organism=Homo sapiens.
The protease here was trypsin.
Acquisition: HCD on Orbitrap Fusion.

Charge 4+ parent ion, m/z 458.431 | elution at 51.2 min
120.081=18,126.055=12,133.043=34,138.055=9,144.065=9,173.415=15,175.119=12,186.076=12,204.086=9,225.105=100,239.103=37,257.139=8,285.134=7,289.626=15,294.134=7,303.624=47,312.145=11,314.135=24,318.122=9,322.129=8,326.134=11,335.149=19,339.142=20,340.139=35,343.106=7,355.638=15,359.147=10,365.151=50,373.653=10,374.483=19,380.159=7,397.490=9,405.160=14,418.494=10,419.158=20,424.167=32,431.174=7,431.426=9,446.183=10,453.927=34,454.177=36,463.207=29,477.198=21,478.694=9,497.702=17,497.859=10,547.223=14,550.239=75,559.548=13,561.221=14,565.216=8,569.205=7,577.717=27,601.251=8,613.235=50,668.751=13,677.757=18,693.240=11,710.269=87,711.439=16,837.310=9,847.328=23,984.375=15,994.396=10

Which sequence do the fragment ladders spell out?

With m/z 458.431 and charge 4+, the precursor has a neutral mass of 1829.695 Da.

The y series goes from the C-terminus, and its starting value is water plus a proton (19.018):
y1 175.119: +156.101 = R
y2 335.149: +160.030 = C(+57.02)
y3 463.207: +128.058 = Q
y4 550.239: +87.032 = S
y5 710.269: +160.030 = C(+57.02)
y6 847.328: +137.059 = H
y7 994.396: +147.068 = F
Delta (MH+ - last y): 836.31 = an open gap

With a proton (1.007) as the starting point, the b ladder from the N-terminus reads:
b 340.139: +339.132 = an open gap
b 477.198: +137.059 = H
b 837.310: +360.112 = an open gap
b 984.375: +147.065 = F

These singly charged ions give only part of the sequence: <339.132>H<360.112>FHC[Carbamidomethyl]SQC[Carbamidomethyl]R.

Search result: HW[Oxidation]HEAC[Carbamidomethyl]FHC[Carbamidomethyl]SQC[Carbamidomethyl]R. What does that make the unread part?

- HW[Oxidation]: calculated 339.133, observed 339.132
- EAC[Carbamidomethyl]: calculated 360.110, observed 360.112
Peptide mass: 1829.693 Da (calculated).

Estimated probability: 85%
What each peak is: 175.119 -> y1; 335.149 -> y2; 463.207 -> y3; 550.239 -> y4; 710.269 -> y5; 355.638 -> y5^2+; 847.328 -> y6; 424.167 -> y6^2+; 994.396 -> y7; 497.702 -> y7^2+; 577.717 -> y8^2+; 613.235 -> y9^2+; 677.757 -> y10^2+; 497.859 -> y11^3+; 565.216 -> y12^3+; 340.139 -> b2; 477.198 -> b3; 239.103 -> b3^2+; 303.624 -> b4^2+; 339.142 -> b5^2+; 837.310 -> b6; 419.158 -> b6^2+; 984.375 -> b7; 561.221 -> b8^2+; 374.483 -> b8^3+; 318.122 -> y2-NH3; 446.183 -> y3-NH3; 693.240 -> y5-NH3; 569.205 -> y8-NH3^2+; 668.751 -> y10-H2O^2+; 322.129 -> b2-H2O; 312.145 -> a2; 453.927 -> prec-H2O^4+; 454.177 -> prec-NH3^4+; 257.139 -> int. FH-CO; 285.134 -> int. FH; 120.081 -> Imm-F; 133.043 -> Imm-C(cam)